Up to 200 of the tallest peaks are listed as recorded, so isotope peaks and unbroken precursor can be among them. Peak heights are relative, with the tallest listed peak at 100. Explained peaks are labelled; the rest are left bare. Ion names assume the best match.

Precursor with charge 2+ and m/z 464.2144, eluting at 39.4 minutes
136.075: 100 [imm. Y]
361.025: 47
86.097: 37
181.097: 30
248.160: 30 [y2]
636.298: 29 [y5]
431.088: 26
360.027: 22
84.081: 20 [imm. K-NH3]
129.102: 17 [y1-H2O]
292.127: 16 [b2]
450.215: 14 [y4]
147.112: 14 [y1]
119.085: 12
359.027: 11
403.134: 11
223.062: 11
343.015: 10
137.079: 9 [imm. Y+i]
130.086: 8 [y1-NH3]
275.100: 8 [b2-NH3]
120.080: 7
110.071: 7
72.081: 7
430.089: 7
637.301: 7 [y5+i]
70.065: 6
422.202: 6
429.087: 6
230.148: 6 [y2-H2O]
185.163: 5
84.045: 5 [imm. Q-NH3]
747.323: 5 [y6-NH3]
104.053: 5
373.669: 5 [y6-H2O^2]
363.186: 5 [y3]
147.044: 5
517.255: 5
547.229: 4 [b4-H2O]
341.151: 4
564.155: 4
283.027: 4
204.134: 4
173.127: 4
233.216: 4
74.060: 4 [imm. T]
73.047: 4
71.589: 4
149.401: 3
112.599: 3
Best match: YQWSDTK (99%)
Elemental formula: C42H58N10O14; Theoretical neutral mass: 926.4134 Da; Share of listed intensity explained: 49%; Cleavages seen: 5 of 6; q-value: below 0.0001; Protein: serine-type D-Ala-D-Ala carboxypeptidase (BATR1942_05375, A0ABM5LW03); Protein positions: 576-582; Organism: Bacillus atrophaeus; Observed mass: 926.414 Da

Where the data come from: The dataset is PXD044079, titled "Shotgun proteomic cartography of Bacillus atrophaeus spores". The sample was prepared from Bacillus atrophaeus ATCC 9372. Recorded for this sample: strain: ATCC 9372; material: spores; extract: SDS-PAGE single band, trypsin digest. The enzyme used for digestion was trypsin. The instrument in this experiment was Q Exactive HF.